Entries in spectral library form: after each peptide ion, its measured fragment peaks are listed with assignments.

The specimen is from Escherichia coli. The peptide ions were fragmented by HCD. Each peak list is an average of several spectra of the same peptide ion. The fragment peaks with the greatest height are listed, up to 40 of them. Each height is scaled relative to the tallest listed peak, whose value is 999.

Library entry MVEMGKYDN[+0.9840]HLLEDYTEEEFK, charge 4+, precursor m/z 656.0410
- 203.121/999 a2
- 234.124/665
- 1050.511/614
- 294.181/550 y2
- 825.459/521
- 681.309/447 y5
- 782.355/423 y6
- 627.874/357
- 231.116/354 b2
- 903.443/346
- 552.266/292 y4
- 375.148/257
- 360.159/251 b3
- 838.868/230 b14^2+
- 774.398/196
- 288.203/195
- 262.119/184
- 326.128/173
- 201.123/162 internal VE-CO
- 405.214/159 y3-H2O
- 409.186/154
- 663.297/149 y5-H2O
- 229.118/145 internal VE
- 472.288/141
- 215.139/141 internal LE-CO
- 241.082/137 internal EE-H2O
- 217.098/131
- 534.256/129 y4-H2O
- 259.092/126 internal EE
- 531.289/122
- 1189.491/113 y9
- 1302.574/111 y10
- 530.330/107
- 603.748/105 b10^2+
- 243.134/104 internal LE
- 423.223/102 y3
- 186.124/99 internal GK
- 231.097/89 internal TE
- 645.359/87
- 185.092/86
Confidence in the match: secure, 99%

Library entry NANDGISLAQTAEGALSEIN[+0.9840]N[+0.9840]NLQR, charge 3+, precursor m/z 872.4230
- 760.361/999 y6
- 530.306/976 y4
- 645.333/790 y5
- 1089.518/516 y9
- 500.274/429
- 175.120/411 y1
- 387.190/397
- 129.102/251
- 186.088/231 b2
- 1002.491/228 y8
- 158.093/222 a2
- 136.076/213
- 120.081/204
- 585.262/203 b6
- 244.166/196
- 1202.605/185 y10
- 743.343/159 y6-NH3
- 147.113/157
- 472.280/147
- 568.237/138 b6-NH3
- 540.243/137
- 856.424/131 b9
- 217.082/127 internal SE
- 227.103/126
- 183.113/117
- 197.128/114
- 686.384/114
- 787.429/110
- 215.139/109
- 984.483/104 b10
- 850.404/102
- 212.103/100
- 173.129/97
- 130.086/92
- 287.098/92 internal NDG
- 303.177/92 y2
- 513.281/91 y4-NH3
- 557.275/91 a6
- 173.092/90 internal TA
- 416.262/88 y3
Confidence in the match: probable, 90%
Other contenders: NANDGISLAQTAEGALSEIN[+0.9840]NN[+0.9840]LQR (outside chance, 10%)